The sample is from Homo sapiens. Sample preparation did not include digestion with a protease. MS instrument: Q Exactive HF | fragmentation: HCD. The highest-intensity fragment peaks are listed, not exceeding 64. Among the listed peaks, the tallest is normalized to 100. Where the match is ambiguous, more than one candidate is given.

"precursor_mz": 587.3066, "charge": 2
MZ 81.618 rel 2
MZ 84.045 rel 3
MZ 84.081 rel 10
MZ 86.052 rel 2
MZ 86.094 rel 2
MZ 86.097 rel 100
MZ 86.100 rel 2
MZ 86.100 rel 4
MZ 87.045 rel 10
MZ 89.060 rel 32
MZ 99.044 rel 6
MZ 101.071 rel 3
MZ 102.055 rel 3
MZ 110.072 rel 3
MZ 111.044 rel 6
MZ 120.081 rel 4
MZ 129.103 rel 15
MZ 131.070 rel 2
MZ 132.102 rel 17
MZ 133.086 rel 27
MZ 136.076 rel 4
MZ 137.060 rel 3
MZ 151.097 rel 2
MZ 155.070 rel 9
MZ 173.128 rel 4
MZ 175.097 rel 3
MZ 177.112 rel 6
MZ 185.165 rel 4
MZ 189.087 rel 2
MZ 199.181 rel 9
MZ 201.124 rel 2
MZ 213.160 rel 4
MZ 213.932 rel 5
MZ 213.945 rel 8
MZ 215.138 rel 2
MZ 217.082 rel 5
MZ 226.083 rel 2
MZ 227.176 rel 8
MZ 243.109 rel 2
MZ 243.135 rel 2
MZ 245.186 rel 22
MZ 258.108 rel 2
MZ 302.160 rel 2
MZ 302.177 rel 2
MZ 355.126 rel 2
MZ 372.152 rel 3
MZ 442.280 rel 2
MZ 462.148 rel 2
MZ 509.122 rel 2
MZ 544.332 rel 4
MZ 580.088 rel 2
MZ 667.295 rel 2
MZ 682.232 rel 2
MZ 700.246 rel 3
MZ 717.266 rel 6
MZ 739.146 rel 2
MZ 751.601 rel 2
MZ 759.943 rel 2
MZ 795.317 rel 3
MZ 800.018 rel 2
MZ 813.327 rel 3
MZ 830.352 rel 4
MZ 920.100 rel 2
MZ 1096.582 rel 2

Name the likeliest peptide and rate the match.
* SEENQELVIL, almost certain

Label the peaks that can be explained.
{"Imm-E-H2O": 84.045, "Imm-L/I": 86.097, "Imm-Q": 101.071, "Imm-E": 102.055, "y1": 132.102, "a2": 189.087, "b2": 217.082, "y2-H2O": 227.176, "y2": 245.186, "int. ENQ": 372.152, "b6-NH3": 700.246, "b6": 717.266, "b7-NH3": 813.327, "b7": 830.352}

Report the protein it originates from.
Centromere protein F (CENPF, P49454), residues 2166 to 2175.

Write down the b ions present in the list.
b2, b6 and b7.

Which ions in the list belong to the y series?
y1 and y2.